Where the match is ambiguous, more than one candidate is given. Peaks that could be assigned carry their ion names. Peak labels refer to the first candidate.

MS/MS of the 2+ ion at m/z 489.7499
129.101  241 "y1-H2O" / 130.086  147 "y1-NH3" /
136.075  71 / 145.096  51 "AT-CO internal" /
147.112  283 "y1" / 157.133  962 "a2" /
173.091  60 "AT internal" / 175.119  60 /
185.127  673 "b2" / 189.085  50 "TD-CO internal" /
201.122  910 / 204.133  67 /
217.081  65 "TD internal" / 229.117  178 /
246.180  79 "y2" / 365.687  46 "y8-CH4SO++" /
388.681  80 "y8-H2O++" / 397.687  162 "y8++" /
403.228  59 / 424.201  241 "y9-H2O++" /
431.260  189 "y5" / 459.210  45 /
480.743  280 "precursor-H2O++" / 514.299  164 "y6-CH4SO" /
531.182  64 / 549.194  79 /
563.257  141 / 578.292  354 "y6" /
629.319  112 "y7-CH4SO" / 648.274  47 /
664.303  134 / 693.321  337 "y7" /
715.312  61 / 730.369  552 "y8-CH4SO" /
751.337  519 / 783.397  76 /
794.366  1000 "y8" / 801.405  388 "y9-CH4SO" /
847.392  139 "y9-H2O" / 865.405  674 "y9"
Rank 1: IATDM(+15.99)GGAVK
Confidence in the match: 99%
Also possible: -
Chemical formula: C40H71N11O15S
Error: +0.1 ppm
Share of listed intensity explained: 74%
Bonds covered: 7 of 9
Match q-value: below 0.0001
Species: Caenorhabditis elegans
Precursor neutral mass: 977.485 Da
Residues whose order the peaks leave open: G6-A8

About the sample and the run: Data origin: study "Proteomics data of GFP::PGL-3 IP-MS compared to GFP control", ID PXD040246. The biological source of the sample is Caenorhabditis elegans. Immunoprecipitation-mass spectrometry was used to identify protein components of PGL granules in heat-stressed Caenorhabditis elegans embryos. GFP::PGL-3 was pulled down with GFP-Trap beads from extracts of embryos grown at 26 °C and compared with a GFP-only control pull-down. Experimental condition: material: embryos; treatment: heat stress (26 °C); extract: GFP-Trap immunoprecipitation. Digest: trypsin. Fragment spectra were generated by HCD and measured on Orbitrap Exploris 480.